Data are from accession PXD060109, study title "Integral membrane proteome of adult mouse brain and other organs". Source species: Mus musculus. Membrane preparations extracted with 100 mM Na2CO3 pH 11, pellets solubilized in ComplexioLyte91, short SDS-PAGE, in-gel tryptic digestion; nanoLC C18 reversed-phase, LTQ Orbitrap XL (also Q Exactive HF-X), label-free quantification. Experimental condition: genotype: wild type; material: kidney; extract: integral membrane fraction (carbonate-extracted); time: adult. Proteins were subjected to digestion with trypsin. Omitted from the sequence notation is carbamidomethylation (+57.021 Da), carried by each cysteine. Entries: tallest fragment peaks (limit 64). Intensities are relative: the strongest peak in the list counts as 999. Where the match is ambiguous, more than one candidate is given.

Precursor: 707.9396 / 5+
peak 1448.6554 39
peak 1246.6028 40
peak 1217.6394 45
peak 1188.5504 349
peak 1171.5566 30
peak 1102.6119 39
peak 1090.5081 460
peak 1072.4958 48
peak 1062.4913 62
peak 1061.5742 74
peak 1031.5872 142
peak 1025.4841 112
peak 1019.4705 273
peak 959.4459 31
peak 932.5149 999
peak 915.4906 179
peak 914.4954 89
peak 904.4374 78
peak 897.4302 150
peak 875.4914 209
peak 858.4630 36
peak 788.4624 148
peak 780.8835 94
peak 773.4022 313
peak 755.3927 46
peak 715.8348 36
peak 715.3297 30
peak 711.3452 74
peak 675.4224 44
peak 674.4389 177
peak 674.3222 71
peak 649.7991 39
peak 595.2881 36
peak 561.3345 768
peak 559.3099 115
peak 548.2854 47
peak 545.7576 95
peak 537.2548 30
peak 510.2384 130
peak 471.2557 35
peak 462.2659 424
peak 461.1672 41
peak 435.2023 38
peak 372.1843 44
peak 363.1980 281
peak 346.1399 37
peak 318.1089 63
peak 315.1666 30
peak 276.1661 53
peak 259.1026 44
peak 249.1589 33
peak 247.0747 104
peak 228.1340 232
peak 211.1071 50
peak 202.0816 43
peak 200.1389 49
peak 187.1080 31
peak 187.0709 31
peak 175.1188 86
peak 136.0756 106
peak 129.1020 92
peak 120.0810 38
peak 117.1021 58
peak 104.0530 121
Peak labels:
* 120.08 = imm. F
* 129.10 = y(1)-18
* 136.08 = imm. Y
* 1062.49 = y(18)(2+)
Ranked matches: {"KSPSIQGQFYYITDDTPHQSYDDLKCTLSK": "60%", "other": "40%"}
Observed mass: 3534.662 Da
Likely co-fragmented peptide: KTESIDVMDAVGSNIVVSTR/3 at m/z 707.70, with y(1) 175.12, y(2) 276.17, y(3) 363.20, y(4) 462.27, b(5) 559.31, y(5) 561.33, b(7) 773.40, y(7) 788.46, y(8) 875.49, y(9) 932.51, b(9) 1019.47, y(10) 1031.59, b(10) 1090.51, b(12) 1246.60